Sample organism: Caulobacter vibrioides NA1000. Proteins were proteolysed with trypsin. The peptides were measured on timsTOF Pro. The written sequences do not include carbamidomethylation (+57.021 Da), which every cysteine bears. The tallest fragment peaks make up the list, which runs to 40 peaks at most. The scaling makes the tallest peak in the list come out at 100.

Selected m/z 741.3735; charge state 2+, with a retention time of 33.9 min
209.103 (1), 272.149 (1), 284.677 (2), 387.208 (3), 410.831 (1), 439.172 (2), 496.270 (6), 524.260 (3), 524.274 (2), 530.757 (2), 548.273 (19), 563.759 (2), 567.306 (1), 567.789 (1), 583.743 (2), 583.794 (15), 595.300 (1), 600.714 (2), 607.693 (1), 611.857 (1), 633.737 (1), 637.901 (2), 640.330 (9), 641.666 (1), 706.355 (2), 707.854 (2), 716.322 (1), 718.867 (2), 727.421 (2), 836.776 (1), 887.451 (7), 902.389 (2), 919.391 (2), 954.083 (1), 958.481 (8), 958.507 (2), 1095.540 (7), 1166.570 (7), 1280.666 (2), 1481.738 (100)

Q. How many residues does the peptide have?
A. Length: 12 residues.

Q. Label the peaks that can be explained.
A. y5+ at 727.421 | y6+ at 887.451 | y7+ at 958.481 | y8+ at 1095.540 | y8++ at 548.273 | y9+ at 1166.570 | y9++ at 583.794 | y10++ at 640.330 | b4+ at 387.208 | b5+ at 524.260 | b6+ at 595.300 | a5+ at 496.270 | a6+ at 567.306 | p+ at 1481.738

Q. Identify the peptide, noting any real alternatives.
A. AMLAHACYIYIR (prob. 0.99)